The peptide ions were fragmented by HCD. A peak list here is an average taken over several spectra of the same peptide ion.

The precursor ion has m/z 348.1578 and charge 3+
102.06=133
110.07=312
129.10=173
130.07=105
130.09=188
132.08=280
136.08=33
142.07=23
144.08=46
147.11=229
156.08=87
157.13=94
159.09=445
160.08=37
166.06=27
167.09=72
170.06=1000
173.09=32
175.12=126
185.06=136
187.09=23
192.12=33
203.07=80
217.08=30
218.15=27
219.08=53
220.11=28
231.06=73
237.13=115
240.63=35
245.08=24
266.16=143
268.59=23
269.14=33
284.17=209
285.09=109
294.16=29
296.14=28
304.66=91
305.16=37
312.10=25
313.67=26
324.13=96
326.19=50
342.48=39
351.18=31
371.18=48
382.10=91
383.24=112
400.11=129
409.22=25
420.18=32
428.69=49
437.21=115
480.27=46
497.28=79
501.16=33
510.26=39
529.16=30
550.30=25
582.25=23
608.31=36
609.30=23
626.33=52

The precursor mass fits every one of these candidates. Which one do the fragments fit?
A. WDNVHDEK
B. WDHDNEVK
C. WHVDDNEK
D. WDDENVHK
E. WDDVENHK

Choose D, WDDENVHK. Match counts for b and y ions: 3 for A, 3 for B, 2 for C, 9 for D and 6 for E.

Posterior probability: 0.99
Fragment ions:
E immonium 102.06
H immonium 110.07
y(1)-H2O 129.10
y(1)-NH3 130.09
y(1) 147.11
W immonium 159.09
y(3)++ 192.12
y(4)-NH3++ 240.63
y(2)-H2O 266.16
y(2) 284.17
y(5)-H2O++ 304.66
y(5)-H2O++ 13C 305.16
y(5)++ 313.67
precursor-NH3+++ 342.48
internal-NVH 351.18
y(6)++ 371.18
y(3) 383.24
y(7)++ 428.69
y(4) 497.28
y(5)-H2O 608.31
y(5)-NH3 609.30
y(5) 626.33